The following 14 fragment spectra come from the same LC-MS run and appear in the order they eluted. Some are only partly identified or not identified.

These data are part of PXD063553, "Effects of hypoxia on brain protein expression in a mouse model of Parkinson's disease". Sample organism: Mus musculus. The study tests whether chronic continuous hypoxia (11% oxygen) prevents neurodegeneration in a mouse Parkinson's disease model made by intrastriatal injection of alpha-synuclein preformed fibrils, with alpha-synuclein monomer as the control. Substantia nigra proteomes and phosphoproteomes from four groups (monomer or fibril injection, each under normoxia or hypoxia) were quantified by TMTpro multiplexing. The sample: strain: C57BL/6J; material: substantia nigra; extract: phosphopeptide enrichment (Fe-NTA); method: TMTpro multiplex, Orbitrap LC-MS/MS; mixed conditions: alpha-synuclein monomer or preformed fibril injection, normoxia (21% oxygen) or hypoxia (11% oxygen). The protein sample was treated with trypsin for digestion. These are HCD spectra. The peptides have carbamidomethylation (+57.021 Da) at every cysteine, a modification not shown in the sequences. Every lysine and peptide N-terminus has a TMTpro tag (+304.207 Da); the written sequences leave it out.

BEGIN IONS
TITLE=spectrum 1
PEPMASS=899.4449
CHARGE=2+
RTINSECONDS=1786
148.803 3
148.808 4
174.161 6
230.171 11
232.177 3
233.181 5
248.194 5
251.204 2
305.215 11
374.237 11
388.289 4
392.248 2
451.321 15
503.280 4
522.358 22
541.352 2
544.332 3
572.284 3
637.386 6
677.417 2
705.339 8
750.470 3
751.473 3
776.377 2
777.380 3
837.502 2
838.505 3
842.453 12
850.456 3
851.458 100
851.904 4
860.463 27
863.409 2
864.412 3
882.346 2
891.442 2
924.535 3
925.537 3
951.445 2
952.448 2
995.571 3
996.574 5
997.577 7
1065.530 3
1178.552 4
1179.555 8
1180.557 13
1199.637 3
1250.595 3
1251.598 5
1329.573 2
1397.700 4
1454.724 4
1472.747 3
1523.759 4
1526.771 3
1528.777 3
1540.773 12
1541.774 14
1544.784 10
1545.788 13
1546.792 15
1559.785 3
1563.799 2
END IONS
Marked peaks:
- y1, 451.321
- y2, 522.358
- y3, 637.386
- y4, 750.470
- y5, 837.502
- y6, 924.535
- y7, 995.571
- b1, 392.248
- b2-H2O, 503.280
- b4-H3PO4, 705.339
- b5-H3PO4, 776.377
- b6-H3PO4, 863.409
- b9-H3PO4, 1178.552
- precursor-H3PO4²⁺, 850.456
- intact tag, 305.215
Leading candidate: SES[Phospho]DASSLDAK (60%); alternatively S[Phospho]ESDASSLDAK (35%)
Same sequence; the site is what is uncertain.
Protein's organism: Mus musculus

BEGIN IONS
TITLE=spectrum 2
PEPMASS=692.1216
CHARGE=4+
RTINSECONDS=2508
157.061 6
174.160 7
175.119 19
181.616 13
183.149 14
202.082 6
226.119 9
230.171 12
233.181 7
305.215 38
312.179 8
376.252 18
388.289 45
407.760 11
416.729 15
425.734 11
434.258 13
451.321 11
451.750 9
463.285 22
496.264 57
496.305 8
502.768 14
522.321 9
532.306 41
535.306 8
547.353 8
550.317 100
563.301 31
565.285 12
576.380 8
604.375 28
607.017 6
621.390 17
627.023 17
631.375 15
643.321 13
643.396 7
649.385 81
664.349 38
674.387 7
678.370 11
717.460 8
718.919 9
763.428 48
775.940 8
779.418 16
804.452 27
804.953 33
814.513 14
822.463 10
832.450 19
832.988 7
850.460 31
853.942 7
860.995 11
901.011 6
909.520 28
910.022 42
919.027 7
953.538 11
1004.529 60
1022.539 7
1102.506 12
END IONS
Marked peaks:
- y1, 175.119
- y2, 312.179
- y4, 496.264
- y9, 1102.506
- b1, 376.252
- b2, 463.285
- b3, 550.317
- b4, 649.385
- b5, 763.428
- b6, 850.460
- y5-H3PO4, 565.285
- y6-H3PO4, 678.370
- y7-H3PO4, 779.418
- y9-H3PO4, 1004.529
- y9-H3PO4²⁺, 502.768
- y10-H3PO4²⁺, 718.919
- y11-H3PO4²⁺, 775.940
- y12-H3PO4²⁺, 804.452
- y13-H3PO4²⁺, 860.995
- y14-H3PO4²⁺, 909.520
- b3-H2O, 532.306
- b4-H2O, 631.375
- b6-H2O, 832.450
- a3, 522.321
- a4, 621.390
- a6, 822.463
- internal NS, 202.082
- internal PQ, 226.119
- internal NK, 547.353
- internal GNK, 604.375
- internal LGNK, 717.460
- internal PLGNK, 814.513
- intact tag, 305.215
- y12-H3PO4²⁺+i, 804.953
- y14-H3PO4²⁺+i, 910.022
Leading candidate: ASSVNSPLGNKPQTLS[Phospho]PSHR (99%)
Calculated mass: 2764.4518 Da
Mass error: +2.0 ppm
Explained intensity: 71%
Protein's organism: Mus musculus

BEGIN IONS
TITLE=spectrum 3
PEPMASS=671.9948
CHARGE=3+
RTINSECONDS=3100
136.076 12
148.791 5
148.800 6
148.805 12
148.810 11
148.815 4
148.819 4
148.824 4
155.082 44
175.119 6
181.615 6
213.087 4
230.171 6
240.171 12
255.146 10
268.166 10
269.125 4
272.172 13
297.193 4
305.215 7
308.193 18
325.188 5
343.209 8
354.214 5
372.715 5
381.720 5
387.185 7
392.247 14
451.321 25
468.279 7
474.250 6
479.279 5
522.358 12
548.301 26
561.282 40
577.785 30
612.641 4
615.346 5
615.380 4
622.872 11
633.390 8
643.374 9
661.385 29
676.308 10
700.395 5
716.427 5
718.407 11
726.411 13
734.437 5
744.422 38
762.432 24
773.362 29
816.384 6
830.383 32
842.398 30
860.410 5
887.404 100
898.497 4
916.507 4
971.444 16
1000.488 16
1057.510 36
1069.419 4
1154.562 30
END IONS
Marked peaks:
- y1, 175.119
- y2, 272.172
- y3, 343.209
- y4, 474.250
- y5, 561.282
- y6, 676.308
- y7, 773.362
- y7²⁺, 387.185
- y8, 830.383
- y9, 887.404
- y10, 1000.488
- y11, 1057.510
- y12, 1154.562
- y12²⁺, 577.785
- b1, 392.247
- b2, 479.279
- b5, 860.410
- y2-NH3, 255.146
- b3-H3PO4, 548.301
- b4-H3PO4, 661.385
- b5-H3PO4, 762.432
- b5-H2O, 842.398
- b7-H3PO4, 916.507
- internal PG, 155.082
- internal PD, 213.087
- internal PGL, 268.166
- internal PGLG, 325.188
- intact tag, 305.215
Leading candidate: SSS[Phospho]LTPGLGGPDSMAPR (95%)
Calculated mass: 2012.9563 Da
Mass error: +3.1 ppm
Explained intensity: 65%
Protein's organism: Mus musculus

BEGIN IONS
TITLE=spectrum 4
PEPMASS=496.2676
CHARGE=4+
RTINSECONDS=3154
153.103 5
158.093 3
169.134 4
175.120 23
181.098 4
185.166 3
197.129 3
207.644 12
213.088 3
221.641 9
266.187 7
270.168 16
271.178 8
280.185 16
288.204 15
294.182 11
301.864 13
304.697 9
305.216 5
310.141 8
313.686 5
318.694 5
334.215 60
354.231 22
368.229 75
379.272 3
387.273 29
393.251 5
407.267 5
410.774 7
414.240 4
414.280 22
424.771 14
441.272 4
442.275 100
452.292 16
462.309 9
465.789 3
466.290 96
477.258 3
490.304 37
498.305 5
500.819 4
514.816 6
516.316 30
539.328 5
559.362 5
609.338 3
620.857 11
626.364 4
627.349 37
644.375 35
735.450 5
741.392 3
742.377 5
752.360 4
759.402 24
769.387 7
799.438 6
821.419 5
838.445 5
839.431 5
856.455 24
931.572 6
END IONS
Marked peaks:
- y1, 175.120
- y2, 288.204
- y3, 387.273
- y4, 516.316
- y5, 644.375
- y6, 759.402
- y7, 856.455
- y8²⁺, 477.258
- b1, 442.275
- b1²⁺, 221.641
- b2, 539.328
- b2²⁺, 270.168
- b3²⁺, 318.694
- b4, 735.450
- b4²⁺, 368.229
- b5²⁺, 424.771
- y1-NH3, 158.093
- y2-NH3, 271.178
- y4-H2O, 498.305
- y5-H2O, 626.364
- y5-NH3, 627.349
- y5-H2O²⁺, 313.686
- y6-H2O, 741.392
- y6-NH3, 742.377
- y7-H2O, 838.445
- y7-NH3, 839.431
- b6-H3PO4, 931.572
- b6-H3PO4²⁺, 466.290
- b7-H3PO4²⁺, 514.816
- b9-H3PO4²⁺, 620.857
- a1, 414.280
- internal PV-CO, 169.134
- internal PV, 197.129
- internal PD, 213.088
- internal PPV, 294.182
- internal PPD, 310.141
- internal PPVL, 407.267
- intact tag, 305.216
Leading candidate: HPPVLT[Phospho]PPDQEVIR (99%)
Calculated mass: 1981.0359 Da
Mass error: +2.7 ppm
Explained intensity: 71%
Protein's organism: Mus musculus

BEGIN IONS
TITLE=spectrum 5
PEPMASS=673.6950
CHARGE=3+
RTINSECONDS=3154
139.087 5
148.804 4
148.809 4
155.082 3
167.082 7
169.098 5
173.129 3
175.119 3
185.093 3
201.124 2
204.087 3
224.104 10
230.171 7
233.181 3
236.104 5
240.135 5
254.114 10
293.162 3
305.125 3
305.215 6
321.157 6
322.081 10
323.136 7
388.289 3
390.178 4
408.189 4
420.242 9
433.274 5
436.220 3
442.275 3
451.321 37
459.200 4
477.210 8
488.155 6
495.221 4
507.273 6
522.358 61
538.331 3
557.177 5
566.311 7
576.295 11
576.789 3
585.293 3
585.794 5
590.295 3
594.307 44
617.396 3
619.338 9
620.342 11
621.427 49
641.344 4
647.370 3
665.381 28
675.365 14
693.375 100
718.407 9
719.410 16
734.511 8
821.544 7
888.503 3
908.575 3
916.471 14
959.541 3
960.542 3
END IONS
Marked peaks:
- y1, 451.321
- y2, 522.358
- y3, 621.427
- y4, 734.511
- y5, 821.544
- y6, 908.575
- b1, 420.242
- b2, 507.273
- b3, 594.307
- b4, 693.375
- b3-H2O, 576.295
- b4-H2O, 675.365
- b7-H3PO4, 916.471
- a3, 566.311
- a4, 665.381
- internal PG, 155.082
- internal PS-H2O, 167.082
- internal SI-CO, 173.129
- internal PS, 185.093
- internal SI, 201.124
- internal PGS[Phospho], 322.081
- intact tag, 305.215
Leading candidate: DSSVPGS[Phospho]PSSIVAK (98%)
Calculated mass: 2018.0582 Da
Mass error: +2.4 ppm
Explained intensity: 67%
Protein's organism: Mus musculus

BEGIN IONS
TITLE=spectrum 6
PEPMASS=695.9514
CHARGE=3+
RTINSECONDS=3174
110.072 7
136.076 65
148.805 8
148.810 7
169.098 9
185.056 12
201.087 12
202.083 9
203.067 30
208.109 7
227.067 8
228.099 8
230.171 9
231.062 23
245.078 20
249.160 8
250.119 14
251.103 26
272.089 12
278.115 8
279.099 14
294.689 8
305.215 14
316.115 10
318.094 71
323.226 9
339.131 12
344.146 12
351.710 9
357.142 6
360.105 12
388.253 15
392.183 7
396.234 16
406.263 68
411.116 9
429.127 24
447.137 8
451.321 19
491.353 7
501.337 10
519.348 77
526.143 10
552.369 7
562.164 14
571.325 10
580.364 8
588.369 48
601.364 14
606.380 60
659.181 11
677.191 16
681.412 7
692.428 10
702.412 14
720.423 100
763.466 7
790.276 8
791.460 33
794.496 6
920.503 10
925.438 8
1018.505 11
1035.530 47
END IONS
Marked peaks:
- b1, 406.263
- b2, 519.348
- b3, 606.380
- b4, 720.423
- b5, 791.460
- b6, 920.503
- b7, 1035.530
- y2-H3PO4, 203.067
- y3-H3PO4, 318.094
- y4-H3PO4, 447.137
- y5-H3PO4, 562.164
- y6-H3PO4, 677.191
- y7-H3PO4, 790.276
- b2-H2O, 501.337
- b3-H2O, 588.369
- b4-H2O, 702.412
- b7-NH3, 1018.505
- a2, 491.353
- a4, 692.428
- a5, 763.466
- internal AE, 201.087
- internal SN, 202.083
- internal ED-H2O, 227.067
- internal DD, 231.062
- internal ED, 245.078
- internal DY-CO, 251.103
- internal DY, 279.099
- internal AED, 316.115
- internal LDD, 344.146
- internal DDE, 360.105
- internal DYL, 392.183
- Y immonium, 136.076
- intact tag, 305.215
Leading candidate: TLSNAEDYLDDEDS[Phospho]D (99%)
Calculated mass: 2084.8272 Da
Mass error: +2.5 ppm
Explained intensity: 73%
Protein's organism: Mus musculus

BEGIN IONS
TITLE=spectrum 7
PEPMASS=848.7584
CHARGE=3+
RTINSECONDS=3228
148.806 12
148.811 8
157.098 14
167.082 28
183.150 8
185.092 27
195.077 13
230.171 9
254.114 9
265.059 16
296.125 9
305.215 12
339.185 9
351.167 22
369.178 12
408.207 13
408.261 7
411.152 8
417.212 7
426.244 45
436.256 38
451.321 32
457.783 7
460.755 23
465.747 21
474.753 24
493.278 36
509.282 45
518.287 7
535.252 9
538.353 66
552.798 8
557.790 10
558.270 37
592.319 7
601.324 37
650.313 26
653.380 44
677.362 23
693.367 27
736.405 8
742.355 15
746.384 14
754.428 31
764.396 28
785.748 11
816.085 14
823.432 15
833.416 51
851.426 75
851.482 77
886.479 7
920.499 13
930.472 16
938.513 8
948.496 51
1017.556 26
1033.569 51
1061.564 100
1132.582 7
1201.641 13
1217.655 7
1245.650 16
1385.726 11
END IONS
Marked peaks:
- y1, 451.321
- y2, 538.353
- y3, 653.380
- y4, 754.428
- y5, 851.482
- y5²⁺, 426.244
- y7²⁺, 558.270
- y9²⁺, 650.313
- y11²⁺, 742.355
- b1, 436.256
- b2, 493.278
- b4, 677.362
- b5, 764.396
- b6, 851.426
- b8, 1061.564
- b10, 1245.650
- y6-H3PO4, 920.499
- y6-H3PO4²⁺, 460.755
- y7-H3PO4, 1017.556
- y7-H3PO4²⁺, 509.282
- y8-H3PO4²⁺, 552.798
- y9-H3PO4, 1201.641
- y9-H3PO4²⁺, 601.324
- y11-H3PO4, 1385.726
- y11-H3PO4²⁺, 693.367
- b5-H2O, 746.384
- b6-H2O, 833.416
- b7-H2O, 930.472
- a1, 408.261
- a5, 736.405
- a6, 823.432
- a8, 1033.569
- a10, 1217.655
- internal PS-CO, 157.098
- internal PS-H2O, 167.082
- internal PS, 185.092
- internal PS[Phospho], 265.059
- internal PSPS, 369.178
- intact tag, 305.215
Leading candidate: MGPSSSPIPSPSPS[Phospho]PTDSK (95%)
Calculated mass: 2543.2476 Da
Mass error: +2.3 ppm
Explained intensity: 79%
Protein's organism: Mus musculus

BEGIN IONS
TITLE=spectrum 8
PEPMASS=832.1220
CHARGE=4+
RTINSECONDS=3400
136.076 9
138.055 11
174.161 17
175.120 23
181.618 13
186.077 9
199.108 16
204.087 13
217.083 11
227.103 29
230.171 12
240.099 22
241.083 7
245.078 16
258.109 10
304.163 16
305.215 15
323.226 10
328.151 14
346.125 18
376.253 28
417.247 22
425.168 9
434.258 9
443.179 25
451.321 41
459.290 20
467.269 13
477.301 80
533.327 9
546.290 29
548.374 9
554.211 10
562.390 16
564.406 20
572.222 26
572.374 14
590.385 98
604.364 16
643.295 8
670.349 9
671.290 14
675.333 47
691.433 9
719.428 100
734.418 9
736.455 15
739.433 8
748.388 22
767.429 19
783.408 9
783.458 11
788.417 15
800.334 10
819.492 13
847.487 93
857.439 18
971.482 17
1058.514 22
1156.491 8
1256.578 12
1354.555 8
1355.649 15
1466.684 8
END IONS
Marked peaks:
- y1, 175.120
- y2, 304.163
- y3, 417.247
- y4, 546.290
- y5, 675.333
- y6, 788.417
- y9, 1156.491
- b1, 376.253
- b2, 477.301
- b3, 590.385
- b4, 719.428
- b5, 847.487
- y7-H3PO4, 857.439
- y8-H3PO4, 971.482
- y9-H3PO4, 1058.514
- y11-H3PO4, 1354.555
- b2-H2O, 459.290
- b3-H2O, 572.374
- a3, 562.390
- a4, 691.433
- a5, 819.492
- internal PE-CO, 199.108
- internal TD, 217.083
- internal PE, 227.103
- internal EQ-H2O, 240.099
- internal DE, 245.078
- internal EQ, 258.109
- internal PET, 328.151
- internal ETD, 346.125
- internal PETD, 443.179
- internal PETDE, 572.222
- internal PETDEV, 671.290
- intact tag, 305.215
Leading candidate: ATLEQPETDEVEQVS[Phospho]ESNS[Phospho]IEELER (95%)
Calculated mass: 3324.4496 Da
Mass error: +2.8 ppm
Explained intensity: 70%
Protein's organism: Mus musculus

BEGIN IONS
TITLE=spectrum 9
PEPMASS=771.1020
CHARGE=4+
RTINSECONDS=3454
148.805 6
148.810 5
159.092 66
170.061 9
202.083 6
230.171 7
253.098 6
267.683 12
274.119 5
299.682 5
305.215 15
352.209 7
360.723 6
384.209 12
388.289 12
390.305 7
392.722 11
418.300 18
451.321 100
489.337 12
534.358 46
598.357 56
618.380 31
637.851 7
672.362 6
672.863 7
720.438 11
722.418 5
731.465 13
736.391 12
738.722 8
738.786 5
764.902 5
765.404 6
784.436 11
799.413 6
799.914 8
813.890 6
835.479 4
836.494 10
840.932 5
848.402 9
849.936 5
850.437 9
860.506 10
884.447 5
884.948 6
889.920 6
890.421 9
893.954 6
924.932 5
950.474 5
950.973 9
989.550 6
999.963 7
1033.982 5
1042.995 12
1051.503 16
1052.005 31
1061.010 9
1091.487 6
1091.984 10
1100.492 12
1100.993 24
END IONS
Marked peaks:
- y1, 451.321
- y2, 598.357
- y2²⁺, 299.682
- y3, 784.436
- y3²⁺, 392.722
- b1, 418.300
- b2, 489.337
- b3, 618.380
- b4, 731.465
- b5, 860.506
- b6, 989.550
- b8²⁺, 637.851
- b11²⁺, 813.890
- y2-CH4SO, 534.358
- y2-CH4SO²⁺, 267.683
- y3-CH4SO, 720.438
- y3-CH4SO²⁺, 360.723
- y3-NH3²⁺, 384.209
- b9-H3PO4²⁺, 672.362
- b10-H3PO4²⁺, 736.391
- b11-H3PO4²⁺, 764.902
- b12-H3PO4²⁺, 848.402
- b17-H3PO4²⁺, 1100.492
- a1, 390.305
- internal SN, 202.083
- W immonium, 159.092
- intact tag, 305.215
- b9-H3PO4²⁺+i, 672.863
- b11-H3PO4²⁺+i, 765.404
- b17-H3PO4²⁺+i, 1100.993
Leading candidate: IAELEEERS[Phospho]QGS[Phospho]TSNSDWM[Oxidation]K (60%); alternatively IAELEEERS[Phospho]QGSTS[Phospho]NSDWM[Oxidation]K (20%); alternatively IAELEEERS[Phospho]QGSTSNS[Phospho]DWM[Oxidation]K (10%); alternatively IAELEEERS[Phospho]QGST[Phospho]SNSDWM[Oxidation]K (5%)
Same sequence; the site is what is uncertain.
Protein's organism: Mus musculus

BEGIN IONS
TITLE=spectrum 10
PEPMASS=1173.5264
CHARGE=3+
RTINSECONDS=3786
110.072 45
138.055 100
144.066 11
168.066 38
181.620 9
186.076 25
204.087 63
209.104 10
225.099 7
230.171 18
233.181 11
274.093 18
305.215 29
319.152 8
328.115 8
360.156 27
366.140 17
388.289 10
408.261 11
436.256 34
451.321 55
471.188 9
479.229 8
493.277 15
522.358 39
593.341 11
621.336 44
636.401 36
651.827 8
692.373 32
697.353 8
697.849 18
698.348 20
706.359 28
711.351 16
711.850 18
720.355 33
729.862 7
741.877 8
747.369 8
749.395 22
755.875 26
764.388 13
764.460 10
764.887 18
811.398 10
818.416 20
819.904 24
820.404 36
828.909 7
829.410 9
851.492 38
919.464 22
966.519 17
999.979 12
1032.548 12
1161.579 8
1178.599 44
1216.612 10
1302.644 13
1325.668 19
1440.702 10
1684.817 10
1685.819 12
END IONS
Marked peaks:
- y1, 451.321
- y2, 522.358
- y3, 636.401
- y4, 764.460
- y5, 851.492
- y6, 966.519
- y8, 1178.599
- y9, 1325.668
- y10, 1440.702
- y12, 1684.817
- b1, 436.256
- b2, 493.277
- b3, 621.336
- b4, 692.373
- b5, 749.395
- y8-NH3, 1161.579
- y10-H2O²⁺, 711.850
- b6-H3PO4, 818.416
- b7-H3PO4, 919.464
- b8-H3PO4, 1032.548
- a1, 408.261
- a3, 593.341
- internal HA, 209.104
- internal PDD, 328.115
- internal PFD, 360.156
- H immonium, 110.072
- intact tag, 305.215
- y12+i, 1685.819
Leading candidate: MGQAGS[Phospho]TISNS[Phospho]HAQPFDFPDDSQNAK (50%); alternatively MGQAGS[Phospho]TIS[Phospho]NSHAQPFDFPDDSQNAK (25%); alternatively MGQAGST[Phospho]ISNS[Phospho]HAQPFDFPDDSQNAK (15%); alternatively MGQAGST[Phospho]IS[Phospho]NSHAQPFDFPDDSQNAK (5%)
Same sequence; the site is what is uncertain.
Protein's organism: Mus musculus

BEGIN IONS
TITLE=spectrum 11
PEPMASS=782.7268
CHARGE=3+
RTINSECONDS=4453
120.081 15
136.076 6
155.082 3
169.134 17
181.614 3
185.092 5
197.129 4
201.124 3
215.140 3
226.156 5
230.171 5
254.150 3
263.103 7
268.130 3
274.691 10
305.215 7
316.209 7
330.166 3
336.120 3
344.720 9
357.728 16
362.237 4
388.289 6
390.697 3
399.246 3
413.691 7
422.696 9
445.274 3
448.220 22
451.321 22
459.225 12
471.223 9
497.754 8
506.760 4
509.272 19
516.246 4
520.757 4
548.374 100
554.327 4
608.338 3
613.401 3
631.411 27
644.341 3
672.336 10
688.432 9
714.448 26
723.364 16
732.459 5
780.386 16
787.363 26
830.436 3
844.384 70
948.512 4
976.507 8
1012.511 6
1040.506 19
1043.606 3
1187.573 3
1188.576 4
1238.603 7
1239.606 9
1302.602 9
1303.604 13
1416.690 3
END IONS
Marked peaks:
- y1, 451.321
- y2, 548.374
- y2²⁺, 274.691
- y4, 830.436
- b1, 362.237
- b2, 509.272
- b3, 672.336
- b4, 787.363
- b5, 844.384
- b7, 1040.506
- b8, 1187.573
- b9, 1302.602
- y3-H3PO4, 631.411
- y3-H3PO4²⁺, 316.209
- y4-H3PO4, 732.459
- b2-CH4SO, 445.274
- b3-CH4SO, 608.338
- b4-CH4SO, 723.364
- b5-CH4SO, 780.386
- b7-CH4SO, 976.507
- b9-CH4SO, 1238.603
- a3, 644.341
- a7, 1012.511
- internal GP, 155.082
- internal PV-CO, 169.134
- internal PV, 197.129
- internal LT, 215.140
- internal GPV, 254.150
- internal FD, 263.103
- internal DLT, 330.166
- internal YDG, 336.120
- internal PVFD, 459.225
- F immonium, 120.081
- Y immonium, 136.076
- intact tag, 305.215
- b8+i, 1188.576
- b9-CH4SO+i, 1239.606
- b9+i, 1303.604
Leading candidate: GM[Oxidation]YDGPVFDLTTT[Phospho]PK (99%)
Calculated mass: 2345.1511 Da
Mass error: +3.2 ppm
Explained intensity: 74%
Protein's organism: Mus musculus

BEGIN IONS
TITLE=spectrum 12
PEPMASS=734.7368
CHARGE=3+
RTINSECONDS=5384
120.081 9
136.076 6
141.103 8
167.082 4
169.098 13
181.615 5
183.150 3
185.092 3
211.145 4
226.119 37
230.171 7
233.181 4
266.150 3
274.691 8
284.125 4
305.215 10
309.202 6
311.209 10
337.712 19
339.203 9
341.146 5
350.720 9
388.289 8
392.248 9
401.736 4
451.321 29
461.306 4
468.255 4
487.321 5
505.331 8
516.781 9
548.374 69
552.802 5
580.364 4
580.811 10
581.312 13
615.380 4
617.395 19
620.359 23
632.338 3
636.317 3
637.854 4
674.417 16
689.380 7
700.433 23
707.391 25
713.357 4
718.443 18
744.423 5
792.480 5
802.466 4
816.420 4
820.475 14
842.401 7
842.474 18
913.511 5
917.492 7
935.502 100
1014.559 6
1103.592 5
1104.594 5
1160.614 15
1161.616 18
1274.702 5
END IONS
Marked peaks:
- y1, 451.321
- y2, 548.374
- y2²⁺, 274.691
- y4, 816.420
- b1, 392.248
- b2, 505.331
- b3, 620.359
- b4, 707.391
- b5, 820.475
- b6, 935.502
- b8, 1103.592
- b9, 1160.614
- y3-H3PO4, 617.395
- y3-H3PO4²⁺, 309.202
- y4-H3PO4, 718.443
- b2-H2O, 487.321
- b4-H2O, 689.380
- b5-H2O, 802.466
- b6-H2O, 917.492
- a5, 792.480
- internal PA-CO, 141.103
- internal PA, 169.098
- internal PAG, 226.119
- internal DPA, 284.125
- internal PAGL, 339.203
- internal DPAG, 341.146
- intact tag, 305.215
- b8+i, 1104.594
- b9+i, 1161.616
Leading candidate: SLDSLDPAGLLTS[Phospho]PK (99%)
Calculated mass: 2201.1842 Da
Mass error: +2.0 ppm
Explained intensity: 66%
Protein's organism: Mus musculus

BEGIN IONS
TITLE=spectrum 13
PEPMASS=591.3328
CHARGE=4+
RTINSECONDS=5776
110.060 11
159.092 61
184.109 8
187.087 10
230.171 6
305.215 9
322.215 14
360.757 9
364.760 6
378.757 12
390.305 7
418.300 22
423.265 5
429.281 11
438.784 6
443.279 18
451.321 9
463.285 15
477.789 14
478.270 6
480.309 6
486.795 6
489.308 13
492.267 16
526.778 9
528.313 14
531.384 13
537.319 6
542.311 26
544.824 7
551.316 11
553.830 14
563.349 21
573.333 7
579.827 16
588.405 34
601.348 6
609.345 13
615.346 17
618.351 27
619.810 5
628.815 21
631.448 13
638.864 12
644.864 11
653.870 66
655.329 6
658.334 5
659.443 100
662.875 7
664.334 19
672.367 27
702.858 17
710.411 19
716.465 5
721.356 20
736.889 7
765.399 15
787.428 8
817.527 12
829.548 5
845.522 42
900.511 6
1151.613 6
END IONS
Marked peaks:
- y1, 451.321
- y3²⁺, 360.757
- y9²⁺, 702.858
- b1, 418.300
- b2, 531.384
- b3, 588.405
- b4, 659.443
- b5, 845.522
- y5-H3PO4²⁺, 438.784
- y6-H3PO4²⁺, 489.308
- y7-H3PO4²⁺, 553.830
- y8-H3PO4²⁺, 618.351
- y8-H2O²⁺, 658.334
- y9-H3PO4²⁺, 653.870
- y10-H3PO4²⁺, 710.411
- a1, 390.305
- a4, 631.448
- a5, 817.527
- W immonium, 159.092
- intact tag, 305.215
Leading candidate: ILGAWLAEETSS[Phospho]LRK (50%); alternatively ILGAWLAEETS[Phospho]SLRK (45%)
Same sequence; the site is what is uncertain.
Protein's organism: Mus musculus

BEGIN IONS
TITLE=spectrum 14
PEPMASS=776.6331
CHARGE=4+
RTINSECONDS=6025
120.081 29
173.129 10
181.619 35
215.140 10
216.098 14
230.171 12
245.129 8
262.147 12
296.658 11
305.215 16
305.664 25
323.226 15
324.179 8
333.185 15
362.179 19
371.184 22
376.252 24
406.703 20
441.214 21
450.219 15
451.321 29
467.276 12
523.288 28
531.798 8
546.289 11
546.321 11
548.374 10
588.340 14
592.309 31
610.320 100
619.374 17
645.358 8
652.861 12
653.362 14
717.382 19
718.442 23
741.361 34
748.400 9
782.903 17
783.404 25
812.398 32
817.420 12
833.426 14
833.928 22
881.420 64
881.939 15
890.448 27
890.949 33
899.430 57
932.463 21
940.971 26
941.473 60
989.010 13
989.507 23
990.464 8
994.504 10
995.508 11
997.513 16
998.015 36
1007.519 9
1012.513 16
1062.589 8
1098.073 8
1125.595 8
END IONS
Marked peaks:
- y1, 451.321
- b1, 376.252
- b2, 523.288
- b3, 610.320
- b4, 741.361
- b5, 812.398
- b6, 899.430
- b7, 1012.513
- b8, 1125.595
- y5-H3PO4²⁺, 467.276
- y6-H3PO4, 1062.589
- y6-H3PO4²⁺, 531.798
- y7-H3PO4²⁺, 588.340
- y8-H3PO4²⁺, 652.861
- y9-H3PO4²⁺, 717.382
- y10-H3PO4²⁺, 782.903
- y11-H3PO4²⁺, 833.426
- y12-H3PO4²⁺, 890.448
- y13-H3PO4²⁺, 940.971
- y14-H3PO4²⁺, 997.513
- b3-CH4SO, 546.321
- b3-H2O, 592.309
- b5-CH4SO, 748.400
- b6-H2O, 881.420
- b7-H2O, 994.504
- internal LT, 215.140
- internal TN, 216.098
- intact tag, 305.215
- y8-H3PO4²⁺+i, 653.362
- y10-H3PO4²⁺+i, 783.404
- y11-H3PO4²⁺+i, 833.928
- y12-H3PO4²⁺+i, 890.949
- b7-H2O+i, 995.508
- y14-H3PO4²⁺+i, 998.015
Leading candidate: AM[Oxidation]SMASILTNTMEELEES[Phospho]RQK (99%)
Calculated mass: 3102.4934 Da
Mass error: +3.2 ppm
Explained intensity: 61%
Protein's organism: Mus musculus